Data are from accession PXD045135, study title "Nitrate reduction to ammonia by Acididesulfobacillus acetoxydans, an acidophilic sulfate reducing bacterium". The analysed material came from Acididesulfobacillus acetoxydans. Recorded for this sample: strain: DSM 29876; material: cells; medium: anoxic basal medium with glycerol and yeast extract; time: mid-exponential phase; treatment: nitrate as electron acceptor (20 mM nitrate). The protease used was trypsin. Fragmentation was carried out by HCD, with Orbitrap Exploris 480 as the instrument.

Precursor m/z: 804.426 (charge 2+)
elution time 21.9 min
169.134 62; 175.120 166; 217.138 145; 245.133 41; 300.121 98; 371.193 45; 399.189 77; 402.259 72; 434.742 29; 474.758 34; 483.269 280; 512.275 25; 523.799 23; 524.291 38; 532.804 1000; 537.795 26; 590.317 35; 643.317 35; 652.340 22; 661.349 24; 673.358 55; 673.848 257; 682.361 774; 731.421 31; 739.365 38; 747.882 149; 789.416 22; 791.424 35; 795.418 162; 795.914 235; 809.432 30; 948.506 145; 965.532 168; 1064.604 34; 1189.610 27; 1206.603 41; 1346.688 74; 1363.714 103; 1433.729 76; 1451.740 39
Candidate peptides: {"IMPSDVPHSLEARR": "confident, 99%"}
Modified residues: none
Molecular formula: C68H114N22O21S
Share of listed intensity explained: 92%
Bonds covered: 9 of 13
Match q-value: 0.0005
Source protein: Cupin domain protein (DEACI_0772, A0A8S0W3G4)
Position in protein: 87-100
Protein's organism: Acididesulfobacillus acetoxydans
Residues whose order the peaks leave open: P3-S4, S9-E11, A12-R13
Annotation:
  175.12 y1
  217.14 a2
  245.13 b2
  300.12 internal PSD
  399.19 internal PSDV
  402.26 y3
  434.74 y7^2+
  474.76 y8-NH3^2+
  483.27 y8^2+
  523.80 y9-H2O^2+
  524.29 y9-NH3^2+
  532.80 y9^2+
  590.32 y10^2+
  643.32 b6
  673.36 y12-H2O^2+
  673.85 y12-NH3^2+
  682.36 y12^2+
  731.42 y6
  739.37 y13-NH3^2+
  747.88 y13^2+
  795.42 precursor-H2O^2+
  795.91 precursor-NH3^2+
  948.51 y8-NH3
  965.53 y8
  1064.60 y9
  1346.69 y12-NH3
  1363.71 y12
  1433.73 b13